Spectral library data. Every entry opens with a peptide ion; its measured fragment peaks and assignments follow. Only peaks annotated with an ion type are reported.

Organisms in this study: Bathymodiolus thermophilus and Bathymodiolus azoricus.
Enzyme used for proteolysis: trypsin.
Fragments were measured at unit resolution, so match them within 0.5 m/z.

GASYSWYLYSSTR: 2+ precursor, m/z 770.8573
361.3	5	b4-H2O
363.3	25	y3
448.3	9	b5-H2O
450.3	73	y4
451.3	7	y4 isotope
466.3	8	b5
613.3	100	y5
614.4	19	y5 isotope
634.3	16	b6-H2O
652.3	17	b6
653.4	6	b6 isotope
663.3	6	y10++
698.0	15	y11-H2O++
706.9	15	y11++
708.4	7	y6-H2O
726.4	66	y6
727.5	20	y6 isotope
762.0	43	precursor-H2O++
797.3	14	b7-H2O
798.4	6	b7-H2O isotope
815.3	11	b7
816.5	6	b7 isotope
889.4	95	y7
890.5	29	y7 isotope
910.4	26	b8-H2O
911.4	10	b8-H2O isotope
928.5	23	b8
929.4	7	b8 isotope
1073.5	24	b9-H2O
1074.5	10	b9-H2O isotope
1075.5	51	y8
1076.6	20	y8 isotope
1091.5	31	b9
1092.4	17	b9 isotope
1160.6	15	b10-H2O
1162.5	44	y9
1163.6	24	y9 isotope
1178.5	20	b10
1179.5	15	b10 isotope
1247.5	6	b11-H2O
1348.5	5	b12-H2O
Probability correct: 99%

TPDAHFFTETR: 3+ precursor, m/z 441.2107
199.1	3	b2
276.2	13	y2
335.4	5	b6++
400.9	7	y6++
405.4	2	y3
407.8	100	y10+++
469.4	2	y7++
506.3	13	y4
507.3	4	y4 isotope
522.2	7	b5
562.4	40	y9++
611.0	54	y10++
653.4	9	y5
654.4	2	y5 isotope
669.3	3	b6
800.5	2	y6
Probability correct: 99%

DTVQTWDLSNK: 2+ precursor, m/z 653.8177
199.1	3	b2-H2O
217.1	2	b2
261.2	4	y2
298.2	19	b3-H2O
316.4	4	b3
348.3	12	y3
461.3	9	y4
462.3	3	y4 isotope
496.3	7	y8++
527.3	6	b5-H2O
537.0	14	y9-H2O++
545.5	32	b5 or y9++
576.3	21	y5
577.3	5	y5 isotope
645.0	100	precursor-H2O++
713.3	8	b6-H2O
731.4	8	b6
762.4	31	y6
763.5	10	y6 isotope
845.5	2	y7-H2O
846.4	10	b7
847.4	3	b7 isotope
863.5	43	y7
864.5	19	y7 isotope
941.5	5	b8-H2O
959.6	13	b8
960.5	5	b8 isotope
973.6	5	y8-H2O
991.5	30	y8
992.5	19	y8 isotope
1028.5	5	b9-H2O
1046.5	6	b9
1047.5	3	b9 isotope
1090.7	7	y9
1091.7	5	y9 isotope
1160.6	2	b10
Probability correct: 99%

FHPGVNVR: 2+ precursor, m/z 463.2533
268.2	14	b2-NH3
274.3	8	y2
285.3	69	b2
390.0	3	y7++
439.3	2	b4
454.1	24	precursor-H2O++
641.5	100	y6
642.4	29	y6 isotope
Probability correct: 99%